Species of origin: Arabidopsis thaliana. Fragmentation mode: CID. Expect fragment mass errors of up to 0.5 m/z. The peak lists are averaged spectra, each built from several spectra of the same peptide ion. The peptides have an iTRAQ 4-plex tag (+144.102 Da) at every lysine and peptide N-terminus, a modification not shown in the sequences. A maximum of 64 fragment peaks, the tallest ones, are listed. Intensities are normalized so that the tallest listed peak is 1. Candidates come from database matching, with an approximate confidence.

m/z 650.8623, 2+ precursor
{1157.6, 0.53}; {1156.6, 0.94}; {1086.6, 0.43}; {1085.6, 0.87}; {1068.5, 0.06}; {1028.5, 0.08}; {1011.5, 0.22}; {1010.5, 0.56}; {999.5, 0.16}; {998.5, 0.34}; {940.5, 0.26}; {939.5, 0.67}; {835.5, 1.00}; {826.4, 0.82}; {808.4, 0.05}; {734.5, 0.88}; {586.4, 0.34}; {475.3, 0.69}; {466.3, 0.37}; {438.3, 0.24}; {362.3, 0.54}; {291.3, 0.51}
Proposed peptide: ASYTMQLAK
ID confidence: secure
Modifications: only the fixed ones | Calculated mass: 1299.7100 Da | Matched intensity: 82% | Bond coverage: 7 of 8 | Protein: Elongation factor G, chloroplastic (CPEFG, Q9SI75) | Residues the ladder does not order: M5-Q6
Assigned peaks: 291.3 [y1]; 362.3 [y2]; 438.3 [a3]; 466.3 [b3]; 475.3 [y3]; 734.5 [y5]; 808.4 [b6-H2O]; 826.4 [b6]; 835.5 [y6]; 939.5 [b7]; 940.5 [b7 M+1]; 998.5 [y7]; 999.5 [y7 M+1]; 1010.5 [b8]; 1011.5 [b8 M+1]; 1068.5 [y8-NH3]; 1085.6 [y8]; 1086.6 [y8 M+1]